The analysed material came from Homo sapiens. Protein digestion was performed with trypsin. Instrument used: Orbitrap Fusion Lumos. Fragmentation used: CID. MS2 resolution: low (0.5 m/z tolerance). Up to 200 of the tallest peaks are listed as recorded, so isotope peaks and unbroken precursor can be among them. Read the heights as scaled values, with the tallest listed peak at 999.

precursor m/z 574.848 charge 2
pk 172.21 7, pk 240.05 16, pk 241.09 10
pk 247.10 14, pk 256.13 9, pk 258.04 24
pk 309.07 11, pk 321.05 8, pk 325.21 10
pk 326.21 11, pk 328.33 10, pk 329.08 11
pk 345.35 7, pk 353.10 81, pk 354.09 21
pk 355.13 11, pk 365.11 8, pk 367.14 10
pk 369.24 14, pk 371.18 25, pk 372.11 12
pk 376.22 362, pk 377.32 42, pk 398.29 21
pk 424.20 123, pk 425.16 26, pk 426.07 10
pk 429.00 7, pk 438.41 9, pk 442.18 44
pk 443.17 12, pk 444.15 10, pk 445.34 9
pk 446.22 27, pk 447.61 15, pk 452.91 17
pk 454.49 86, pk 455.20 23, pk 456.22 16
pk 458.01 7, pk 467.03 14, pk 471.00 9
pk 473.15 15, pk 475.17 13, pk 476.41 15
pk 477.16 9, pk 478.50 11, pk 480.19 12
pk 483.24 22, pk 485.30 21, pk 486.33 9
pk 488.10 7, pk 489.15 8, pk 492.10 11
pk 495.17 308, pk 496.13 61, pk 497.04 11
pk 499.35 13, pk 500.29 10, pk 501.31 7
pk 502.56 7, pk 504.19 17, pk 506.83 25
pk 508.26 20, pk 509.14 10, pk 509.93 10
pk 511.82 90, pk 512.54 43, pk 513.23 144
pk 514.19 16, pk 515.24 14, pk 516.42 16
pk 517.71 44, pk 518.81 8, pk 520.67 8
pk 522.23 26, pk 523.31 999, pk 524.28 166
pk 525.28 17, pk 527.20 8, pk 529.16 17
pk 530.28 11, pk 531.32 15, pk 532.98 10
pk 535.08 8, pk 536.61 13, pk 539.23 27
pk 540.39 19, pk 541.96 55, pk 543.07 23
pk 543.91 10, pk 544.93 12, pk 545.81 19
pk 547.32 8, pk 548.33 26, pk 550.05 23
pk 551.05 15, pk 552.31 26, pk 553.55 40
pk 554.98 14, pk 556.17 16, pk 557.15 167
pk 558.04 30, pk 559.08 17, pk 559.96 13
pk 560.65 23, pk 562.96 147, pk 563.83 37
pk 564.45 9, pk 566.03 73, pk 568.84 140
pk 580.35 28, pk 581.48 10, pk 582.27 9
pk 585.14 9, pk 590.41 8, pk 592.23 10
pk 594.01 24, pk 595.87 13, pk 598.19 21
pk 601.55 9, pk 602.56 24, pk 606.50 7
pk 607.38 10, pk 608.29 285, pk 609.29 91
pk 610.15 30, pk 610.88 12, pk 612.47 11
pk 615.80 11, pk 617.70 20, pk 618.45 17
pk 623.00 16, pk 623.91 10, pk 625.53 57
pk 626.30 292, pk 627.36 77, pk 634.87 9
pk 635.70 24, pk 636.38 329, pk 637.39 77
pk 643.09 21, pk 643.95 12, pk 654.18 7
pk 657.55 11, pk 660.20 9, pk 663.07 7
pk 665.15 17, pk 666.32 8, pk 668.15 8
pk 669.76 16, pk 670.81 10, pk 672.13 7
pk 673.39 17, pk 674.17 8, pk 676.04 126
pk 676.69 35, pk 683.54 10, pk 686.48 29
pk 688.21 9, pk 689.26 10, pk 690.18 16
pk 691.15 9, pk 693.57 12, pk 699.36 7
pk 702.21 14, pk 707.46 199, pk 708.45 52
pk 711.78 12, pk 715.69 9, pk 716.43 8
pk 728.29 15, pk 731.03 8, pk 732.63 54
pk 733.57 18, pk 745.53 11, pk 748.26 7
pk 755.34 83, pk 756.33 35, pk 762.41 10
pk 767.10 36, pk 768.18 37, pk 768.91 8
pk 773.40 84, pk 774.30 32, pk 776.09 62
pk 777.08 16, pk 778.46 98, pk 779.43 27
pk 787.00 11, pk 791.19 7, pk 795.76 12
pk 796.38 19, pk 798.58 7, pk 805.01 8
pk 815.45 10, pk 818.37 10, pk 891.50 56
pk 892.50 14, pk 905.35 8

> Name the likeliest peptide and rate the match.
- EQLAAIFK[+229.1629] [99%]

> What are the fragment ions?
y1 376.22
y2 523.31
y3 636.38
y4 707.46
y5 778.46
y6 891.50
b2 258.04
b3 371.18
b4 442.18
b5 513.23
b6 626.30
b7 773.40
b3-H2O 353.10
b4-H2O 424.20
b5-H2O 495.17
b6-H2O 608.29
b7-H2O 755.34
y1+i 377.32
b4+i 443.17
b5+i 514.19
y2+i 524.28
b6+i 627.36
y3+i 637.39
y4+i 708.45
b7+i 774.30
y5+i 779.43
y6+i 892.50

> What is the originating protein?
Matrix-remodeling-associated protein 7 (MXRA7, P84157), residues 171 to 178.